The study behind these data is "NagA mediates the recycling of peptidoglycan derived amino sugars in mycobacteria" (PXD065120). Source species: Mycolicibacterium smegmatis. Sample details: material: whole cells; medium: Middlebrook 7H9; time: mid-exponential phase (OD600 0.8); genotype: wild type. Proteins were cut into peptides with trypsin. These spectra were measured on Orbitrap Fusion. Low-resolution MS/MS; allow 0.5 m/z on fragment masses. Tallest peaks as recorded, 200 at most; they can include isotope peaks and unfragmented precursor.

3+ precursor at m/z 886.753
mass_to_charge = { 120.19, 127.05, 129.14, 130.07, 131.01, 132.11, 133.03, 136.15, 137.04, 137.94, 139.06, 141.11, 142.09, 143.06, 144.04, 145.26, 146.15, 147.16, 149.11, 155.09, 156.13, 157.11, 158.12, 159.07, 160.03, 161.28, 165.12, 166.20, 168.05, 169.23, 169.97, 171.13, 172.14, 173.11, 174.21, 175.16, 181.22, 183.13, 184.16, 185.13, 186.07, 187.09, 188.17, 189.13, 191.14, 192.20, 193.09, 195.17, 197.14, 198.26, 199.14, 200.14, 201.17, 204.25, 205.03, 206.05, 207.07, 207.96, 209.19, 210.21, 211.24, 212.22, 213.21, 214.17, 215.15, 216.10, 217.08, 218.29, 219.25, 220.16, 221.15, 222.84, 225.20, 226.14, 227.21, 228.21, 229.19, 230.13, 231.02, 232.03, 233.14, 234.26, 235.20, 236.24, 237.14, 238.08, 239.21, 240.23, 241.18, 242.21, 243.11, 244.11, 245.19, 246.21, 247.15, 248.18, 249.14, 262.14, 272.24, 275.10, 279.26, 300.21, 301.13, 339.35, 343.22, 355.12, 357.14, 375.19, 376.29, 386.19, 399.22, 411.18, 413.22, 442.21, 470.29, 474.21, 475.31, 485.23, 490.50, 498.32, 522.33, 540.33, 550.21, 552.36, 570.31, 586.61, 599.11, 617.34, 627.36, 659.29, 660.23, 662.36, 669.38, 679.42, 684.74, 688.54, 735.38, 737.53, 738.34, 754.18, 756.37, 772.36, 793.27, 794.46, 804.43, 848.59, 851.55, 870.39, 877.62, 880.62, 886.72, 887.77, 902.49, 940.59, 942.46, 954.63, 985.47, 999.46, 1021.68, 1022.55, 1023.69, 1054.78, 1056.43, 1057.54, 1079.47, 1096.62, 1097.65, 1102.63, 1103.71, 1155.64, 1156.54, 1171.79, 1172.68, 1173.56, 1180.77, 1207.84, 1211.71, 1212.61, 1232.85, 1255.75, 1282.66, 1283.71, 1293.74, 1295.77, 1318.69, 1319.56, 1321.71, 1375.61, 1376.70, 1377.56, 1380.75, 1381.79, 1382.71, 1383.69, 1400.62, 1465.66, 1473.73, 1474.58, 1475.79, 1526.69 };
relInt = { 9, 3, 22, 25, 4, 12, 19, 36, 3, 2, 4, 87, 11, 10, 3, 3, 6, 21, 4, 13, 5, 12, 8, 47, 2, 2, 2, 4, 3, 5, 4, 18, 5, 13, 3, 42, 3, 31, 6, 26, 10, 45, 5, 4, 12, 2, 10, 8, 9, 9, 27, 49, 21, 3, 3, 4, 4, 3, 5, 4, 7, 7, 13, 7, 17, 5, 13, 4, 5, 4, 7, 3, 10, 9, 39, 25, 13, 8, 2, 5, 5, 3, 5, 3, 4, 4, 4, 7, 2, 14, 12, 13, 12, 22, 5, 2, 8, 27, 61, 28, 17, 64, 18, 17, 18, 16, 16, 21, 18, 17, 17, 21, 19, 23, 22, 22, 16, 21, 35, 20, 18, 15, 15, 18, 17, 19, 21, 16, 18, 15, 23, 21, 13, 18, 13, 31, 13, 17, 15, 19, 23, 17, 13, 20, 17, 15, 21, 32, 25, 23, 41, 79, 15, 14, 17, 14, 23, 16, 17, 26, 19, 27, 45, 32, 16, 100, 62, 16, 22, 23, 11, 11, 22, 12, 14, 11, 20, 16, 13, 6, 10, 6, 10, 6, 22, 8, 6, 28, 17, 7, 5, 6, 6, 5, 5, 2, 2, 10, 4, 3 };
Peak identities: 136.15 imm. Y; 157.11 y1-18; 159.07 imm. W; 175.16 y1; 246.21 y2; 272.24 a2; 300.21 b2; 375.19 y3; 627.36 y5; 688.54 y12(2+); 756.37 y6; 772.36 b7; 794.46 y14(2+); 870.39 y7; 985.47 y8; 1056.43 y9; 1057.54 y9 isotope; 1155.64 y10; 1156.54 y10 isotope; 1318.69 y11; 1319.56 y11 isotope; 1375.61 y12; 1376.70 y12 isotope; 1474.58 y13
What it could be:
* LWTDAGQGELIVGYVADNEHDEAR 99%
Modifications: none
Chemical formula: C115H172N32O41
Intensity explained: 21%
Protein's organism: Mycolicibacterium smegmatis
Residues whose order the peaks leave open: L1-W2, T3-Q7, G8-L10, H20-D21